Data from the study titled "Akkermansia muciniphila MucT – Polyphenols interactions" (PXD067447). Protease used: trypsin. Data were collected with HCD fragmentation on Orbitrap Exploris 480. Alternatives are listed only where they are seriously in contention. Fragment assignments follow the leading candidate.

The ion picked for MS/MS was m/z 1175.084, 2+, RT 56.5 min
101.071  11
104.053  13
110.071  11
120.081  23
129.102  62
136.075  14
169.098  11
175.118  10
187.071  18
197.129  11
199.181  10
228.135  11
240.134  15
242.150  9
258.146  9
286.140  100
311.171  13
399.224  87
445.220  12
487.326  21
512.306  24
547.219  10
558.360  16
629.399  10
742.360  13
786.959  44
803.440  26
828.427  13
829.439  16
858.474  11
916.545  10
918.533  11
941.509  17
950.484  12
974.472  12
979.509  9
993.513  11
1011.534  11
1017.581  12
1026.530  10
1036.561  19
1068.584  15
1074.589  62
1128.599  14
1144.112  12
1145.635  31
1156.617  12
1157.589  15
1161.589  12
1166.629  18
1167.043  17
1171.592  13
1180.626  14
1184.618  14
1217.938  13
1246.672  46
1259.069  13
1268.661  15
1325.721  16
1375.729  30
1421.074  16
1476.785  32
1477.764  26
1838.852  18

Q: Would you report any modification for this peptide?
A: No reportable modification.

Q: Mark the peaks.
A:
487.326  y4
558.360  y5
629.399  y6
803.440  y8
916.545  y9
1017.581  y10
1074.589  y11
1145.635  y12
1246.672  y13
1375.729  y14
1476.785  y15
187.071  b2
286.140  b3
399.224  b4
512.306  b5
742.360  b7
129.102  y1-H2O
1128.599  y12-NH3
258.146  a3
228.135  internal NI
104.053  Imm-M

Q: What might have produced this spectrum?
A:
1. DAVLIDDMTETAGTLCAAANILK	0.99